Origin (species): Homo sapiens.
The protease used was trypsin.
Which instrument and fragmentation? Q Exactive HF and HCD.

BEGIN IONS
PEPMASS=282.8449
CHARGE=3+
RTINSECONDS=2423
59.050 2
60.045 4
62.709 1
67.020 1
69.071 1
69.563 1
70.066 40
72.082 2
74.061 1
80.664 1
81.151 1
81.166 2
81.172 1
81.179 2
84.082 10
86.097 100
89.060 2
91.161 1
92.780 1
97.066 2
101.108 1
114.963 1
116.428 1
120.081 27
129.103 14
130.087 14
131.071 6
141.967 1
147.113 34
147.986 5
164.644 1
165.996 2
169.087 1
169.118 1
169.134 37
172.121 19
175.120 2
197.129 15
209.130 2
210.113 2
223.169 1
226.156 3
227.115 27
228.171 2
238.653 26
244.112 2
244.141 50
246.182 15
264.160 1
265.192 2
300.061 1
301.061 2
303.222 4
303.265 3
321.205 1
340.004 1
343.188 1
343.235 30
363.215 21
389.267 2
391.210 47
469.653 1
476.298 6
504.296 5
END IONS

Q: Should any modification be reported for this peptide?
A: None to report.

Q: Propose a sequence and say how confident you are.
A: SRFLPVK (strong)

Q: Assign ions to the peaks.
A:
| m/z | ion |
|---|---|
| 86.097 | Imm-L/I |
| 244.141 | b2 |
| 391.210 | b3 |
| 70.066 | Imm-P |
| 169.134 | PV-CO internal |
| 147.113 | y1 |
| 343.235 | y3 |
| 120.081 | Imm-F |
| 227.115 | b2-NH3 |
| 363.215 | a3 |
| 172.121 | y3++ |
| 246.182 | y2 |
| 197.129 | PV internal |
| 129.103 | y1-H2O |
| 130.087 | y1-NH3 |
| 84.082 | Imm-K-NH3 |
| 476.298 | a4 |
| 504.296 | b4 |
| 60.045 | a1 |
| 72.082 | Imm-V |
| 228.171 | y2-H2O |
| 74.061 | y1++ |
| 101.108 | Imm-K |

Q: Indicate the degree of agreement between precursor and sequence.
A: The deviation from the calculated m/z of 282.8447 is +0.6 ppm.

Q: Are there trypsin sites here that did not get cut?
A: 1; cleavage was missed after R2.